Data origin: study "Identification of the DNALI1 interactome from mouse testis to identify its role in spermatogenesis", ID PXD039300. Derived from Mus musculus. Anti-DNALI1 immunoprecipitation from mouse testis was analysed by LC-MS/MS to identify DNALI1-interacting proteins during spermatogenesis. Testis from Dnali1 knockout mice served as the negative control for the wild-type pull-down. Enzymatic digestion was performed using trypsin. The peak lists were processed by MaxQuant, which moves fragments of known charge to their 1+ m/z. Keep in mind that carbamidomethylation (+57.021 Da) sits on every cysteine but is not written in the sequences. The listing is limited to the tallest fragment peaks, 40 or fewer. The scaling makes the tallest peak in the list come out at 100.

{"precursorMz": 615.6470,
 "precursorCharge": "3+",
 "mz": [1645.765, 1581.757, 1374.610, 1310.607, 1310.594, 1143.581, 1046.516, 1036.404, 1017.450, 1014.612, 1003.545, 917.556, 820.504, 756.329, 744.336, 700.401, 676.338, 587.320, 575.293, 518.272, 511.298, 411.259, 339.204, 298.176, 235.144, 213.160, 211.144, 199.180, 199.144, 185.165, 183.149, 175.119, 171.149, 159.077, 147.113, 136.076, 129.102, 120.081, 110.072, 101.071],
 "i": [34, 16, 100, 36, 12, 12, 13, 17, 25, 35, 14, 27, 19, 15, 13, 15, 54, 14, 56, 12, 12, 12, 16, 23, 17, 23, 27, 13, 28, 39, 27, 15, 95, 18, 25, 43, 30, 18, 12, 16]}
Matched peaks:
175.119  y_1 +R
518.272  y_5
575.293  y_6 +G
676.338  y_7 +T
213.160  b_2 +IV
185.165  a_2
101.071  imm(Q)
Best candidate: IVSPLIDESSQTGGTGQR
Confidence in the match: 0.90
Elemental formula: C76H129N23O30
Calculated mass: 1843.9276 Da
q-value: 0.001
Organism: Mus musculus
Observed mass: 1843.919 Da
Residues the ladder does not order: I1-V2, S3-Q11, G14-Q17